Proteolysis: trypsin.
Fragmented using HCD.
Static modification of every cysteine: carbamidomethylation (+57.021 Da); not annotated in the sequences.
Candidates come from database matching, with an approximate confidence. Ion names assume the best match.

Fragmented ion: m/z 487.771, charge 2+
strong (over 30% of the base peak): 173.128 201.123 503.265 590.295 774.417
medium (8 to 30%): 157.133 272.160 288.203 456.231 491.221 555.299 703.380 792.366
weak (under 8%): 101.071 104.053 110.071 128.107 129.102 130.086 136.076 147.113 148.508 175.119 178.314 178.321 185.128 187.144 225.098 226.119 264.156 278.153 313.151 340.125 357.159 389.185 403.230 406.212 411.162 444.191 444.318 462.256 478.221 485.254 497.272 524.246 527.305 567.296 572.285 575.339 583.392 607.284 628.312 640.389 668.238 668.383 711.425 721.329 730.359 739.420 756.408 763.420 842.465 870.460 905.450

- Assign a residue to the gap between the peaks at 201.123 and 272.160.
  The spacing of 71.037 matches alanine (A), whose residue mass is 71.037.

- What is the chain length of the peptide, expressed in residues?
  9 residues long.

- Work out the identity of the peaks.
  173.128: a(2)
774.417: y(7)
590.295: y(5)
503.265: y(4)
201.123: b(2)
703.380: y(6)
272.160: b(3)
157.133: internal IA-CO
226.119: internal PQ
129.102: y(1)-H2O
278.153: y(2)
572.285: y(5)-H2O
185.128: internal IA
147.113: y(1)
101.071: Imm-Q
357.159: internal PQM
313.151: internal SPQ
444.191: internal SPQM
104.053: Imm-M
389.185: y(3)-NH3
485.254: y(4)-H2O
406.212: y(3)
130.086: y(1)-NH3
756.408: y(7)-H2O

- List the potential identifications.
  SIAISPQMK (confidence 0.99)
Probably co-isolated: RGGQGVIAMVSNDR, charge 3, m/z 487.25; its peaks: y(1) 175.119, b(5) 456.231, y(4) 491.221, b(6) 555.299, b(7) 668.383, y(6) 721.329, b(8) 739.420, y(7) 792.366, b(9) 870.460, y(8) 905.450